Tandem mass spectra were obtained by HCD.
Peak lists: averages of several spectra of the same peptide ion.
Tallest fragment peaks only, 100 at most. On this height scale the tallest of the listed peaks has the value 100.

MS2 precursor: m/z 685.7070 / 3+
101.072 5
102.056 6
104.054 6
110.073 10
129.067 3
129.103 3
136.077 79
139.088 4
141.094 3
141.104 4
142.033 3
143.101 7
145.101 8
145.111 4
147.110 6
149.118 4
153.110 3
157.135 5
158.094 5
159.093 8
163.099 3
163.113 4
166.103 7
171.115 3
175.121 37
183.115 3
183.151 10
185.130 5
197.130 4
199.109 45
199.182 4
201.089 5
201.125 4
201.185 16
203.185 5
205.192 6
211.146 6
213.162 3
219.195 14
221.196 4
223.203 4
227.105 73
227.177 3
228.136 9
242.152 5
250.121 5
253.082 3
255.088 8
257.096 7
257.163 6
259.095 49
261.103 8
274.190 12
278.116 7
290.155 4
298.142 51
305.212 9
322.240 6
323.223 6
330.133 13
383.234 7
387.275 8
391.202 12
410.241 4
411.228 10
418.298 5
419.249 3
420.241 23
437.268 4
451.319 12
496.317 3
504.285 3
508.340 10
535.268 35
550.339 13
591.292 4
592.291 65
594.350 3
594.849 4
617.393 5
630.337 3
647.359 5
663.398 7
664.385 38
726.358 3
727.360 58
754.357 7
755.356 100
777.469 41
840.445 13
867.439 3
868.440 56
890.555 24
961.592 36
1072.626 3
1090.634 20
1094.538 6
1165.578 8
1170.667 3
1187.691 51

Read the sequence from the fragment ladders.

From precursor m/z 685.7070 and charge 3+, the neutral mass comes to 2054.099 Da.

y ladder, starting at 19.018 for water plus a proton, read from the C-terminus:
y1 175.121: +156.103 = R
y2 274.190: +99.069 = V
y3 387.275: +113.085 = L/I
y4 550.339: +163.064 = Y
y5 664.385: +114.046 = N
y6 777.469: +113.084 = L/I
y7 890.555: +113.086 = L/I
y8 961.592: +71.037 = A
y9 1090.634: +129.042 = E
y10 1187.691: +97.057 = P
Final y -> MH+: 867.42 = a gap (residues unknown)

The b series goes from the N-terminus, and its starting value is a proton (1.007):
b1 420.241: +419.234 = D with the terminal +304.21
b2 535.268: +115.027 = D
b3 592.291: +57.023 = G
b4 755.356: +163.065 = Y
b5 868.440: +113.084 = L/I
b7 1094.538: +226.098 = perhaps E + P (order unknown)
b8 1165.578: +71.040 = A

The peptide (+304.21)-DDGYLPEALLNYLVR is the match, with a theoretical mass of 2054.099 Da. Telling L from I takes more than these masses.

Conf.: confident
Fragment ions:
ion	m/z
b4	755.356
immonium Y	136.077
int. PE	227.105
b3	592.291
a4	727.360
b5	868.440
y10	1187.691
int. PEA	298.142
int. PE-CO	199.109
y6	777.469
y5	664.385
y1	175.121
y8	961.592
b2	535.268
y7	890.555
b1	420.241
y9	1090.634
a5	840.445
y4	550.339
int. LNY	391.202
y2	274.190
int. LPEA	411.228
int. LP-CO	183.151
intact tag	305.212
int. LN	228.136
y3	387.275
b8	1165.578
int. NY	278.116
y2-NH3	257.163
immonium E	102.056
int. LP	211.146
b7	1094.538
int. AL-CO	157.135
y5-NH3	647.359
y1-NH3	158.094
int. AL	185.130
int. NY-CO	250.121
int. EA	201.089
y7-NH3 2+	437.268
int. LL-CO	199.182
y10 2+ isotope	594.849
y10-NH3	1170.667
y9-H2O	1072.626
int. LLNY	504.285
y10 2+	594.350
int. LV	213.162
int. LL	227.177